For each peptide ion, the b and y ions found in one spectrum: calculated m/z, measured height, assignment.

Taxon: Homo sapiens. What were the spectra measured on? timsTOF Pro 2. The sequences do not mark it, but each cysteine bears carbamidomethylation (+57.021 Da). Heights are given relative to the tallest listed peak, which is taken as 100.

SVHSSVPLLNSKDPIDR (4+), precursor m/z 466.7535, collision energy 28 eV
290.146 21 y2+
299.153 20 b6++
324.167 14 b3+
347.680 27 b7++
372.206 21 y6++
404.222 16 b8++
411.199 37 b4+
415.722 13 y7++
472.743 12 y8++
498.231 26 b5+
500.283 100 y4+
529.285 22 y9++
585.828 43 y10++
597.299 44 b6+
615.310 86 y5+
625.349 15 b12++
634.354 22 y11++
682.862 17 b13++
694.352 10 b7+
743.405 32 y6+
807.436 16 b8+
830.437 27 y7+
944.480 23 y8+
1057.564 18 y9+
1170.648 10 y10+

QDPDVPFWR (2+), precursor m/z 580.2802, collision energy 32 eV
244.093 32 b2+
341.146 54 b3+
456.173 13 b4+
508.267 20 y3+
555.241 23 b5+
605.319 100 y4+
704.388 47 y5+
819.415 25 y6+
916.468 51 y7+
1031.495 12 y8+

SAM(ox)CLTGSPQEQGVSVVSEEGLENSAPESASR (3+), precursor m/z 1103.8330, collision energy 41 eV
262.151 79 y2+
333.188 58 y3+
420.220 43 y4+
466.142 62 b4+
579.227 48 b5+
646.315 100 y6+
680.274 38 b6+
717.353 64 y7+
737.296 52 b7+
781.850 67 y15++
804.385 67 y8+
824.328 43 b8+
831.384 62 y16++
918.428 66 y9+
1047.470 47 y10+
1049.439 45 b10+
1131.030 84 y22++
1178.482 54 b11+
1217.576 37 y12+
1306.540 51 b12+

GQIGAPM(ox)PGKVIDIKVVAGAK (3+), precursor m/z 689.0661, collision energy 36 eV
275.171 59 y3+
346.208 56 y4+
393.266 64 y8++
427.230 46 b5+
507.321 20 y10++
526.781 10 b11++
544.345 56 y6+
620.903 79 y12++
672.440 61 y7+
697.940 39 y14++
768.371 36 b8+
771.458 70 y15++
785.524 41 y8+
819.984 100 y16++
884.013 47 y18++
940.556 59 y19++
960.043 41 b20++
1013.635 38 y10+
1112.704 26 y11+
1394.873 37 y14+

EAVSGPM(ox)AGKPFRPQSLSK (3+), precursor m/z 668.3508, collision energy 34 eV
387.187 26 b4+
434.261 60 y4+
444.209 38 b5+
530.301 37 y9++
562.320 42 y5+
594.348 8 y10++
658.378 41 y12++
659.372 38 y6+
759.334 35 b8+
780.422 42 y14++
808.932 68 y15++
852.448 67 y16++
885.454 49 b17++
901.983 100 y17++
962.542 21 y8+
1059.595 22 y9+
1315.748 3 y12+

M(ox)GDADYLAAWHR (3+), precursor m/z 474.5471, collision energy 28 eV
377.211 100 y6++
569.294 65 y4+
637.799 83 y11++
640.331 97 y5+
669.218 15 b6+
753.415 59 y6+

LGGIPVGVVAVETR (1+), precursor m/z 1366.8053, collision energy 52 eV
405.209 100 y3+
792.498 61 b9+
863.535 79 b10+
962.603 45 b11+
1026.594 80 y10+

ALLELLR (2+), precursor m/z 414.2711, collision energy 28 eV
288.203 29 y2+
298.213 21 b3+
401.287 32 y3+
530.330 69 y4+
643.414 100 y5+
756.498 18 y6+